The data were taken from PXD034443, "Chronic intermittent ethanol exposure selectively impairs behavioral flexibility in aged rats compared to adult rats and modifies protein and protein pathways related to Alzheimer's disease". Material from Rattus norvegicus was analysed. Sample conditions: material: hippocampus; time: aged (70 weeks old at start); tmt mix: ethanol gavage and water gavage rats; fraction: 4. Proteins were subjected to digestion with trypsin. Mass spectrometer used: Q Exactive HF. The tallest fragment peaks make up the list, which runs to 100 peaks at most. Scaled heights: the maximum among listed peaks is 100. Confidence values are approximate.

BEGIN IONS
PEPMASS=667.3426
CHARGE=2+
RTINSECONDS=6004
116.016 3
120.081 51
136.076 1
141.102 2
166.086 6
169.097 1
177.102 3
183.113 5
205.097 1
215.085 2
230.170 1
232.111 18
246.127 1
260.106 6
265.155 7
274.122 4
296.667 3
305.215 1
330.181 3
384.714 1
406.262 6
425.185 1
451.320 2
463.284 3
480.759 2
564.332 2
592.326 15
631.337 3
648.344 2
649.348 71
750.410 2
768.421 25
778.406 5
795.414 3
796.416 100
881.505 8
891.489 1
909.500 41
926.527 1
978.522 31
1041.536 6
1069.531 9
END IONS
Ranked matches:
1. (tmtpro)-TGEGFLC(cam)VF | 0.99
Mods: a TMTpro tag on the N-terminus and carbamidomethylation on C7 | Calculated mass: 1332.6709 Da | Matched intensity: 86% | Cleavages seen: 8 of 8 | Measured neutral mass: 1332.671 Da
Peak identities:
120.081: immonium F
166.086: y1
177.102: int GF-CO
205.097: int GF
232.111: int C(cam)V-CO
246.127: int LC(cam)-CO
260.106: int C(cam)V
265.155: y2
274.122: int LC(cam)
305.215: intact tag
406.262: b1
425.185: y3
463.284: b2
564.332: a3
592.326: b3
631.337: b4-H2O
649.348: b4
768.421: a5
778.406: b5-H2O
796.416: b5
881.505: a6
891.489: b6-H2O
909.500: b6
1041.536: a7
1069.531: b7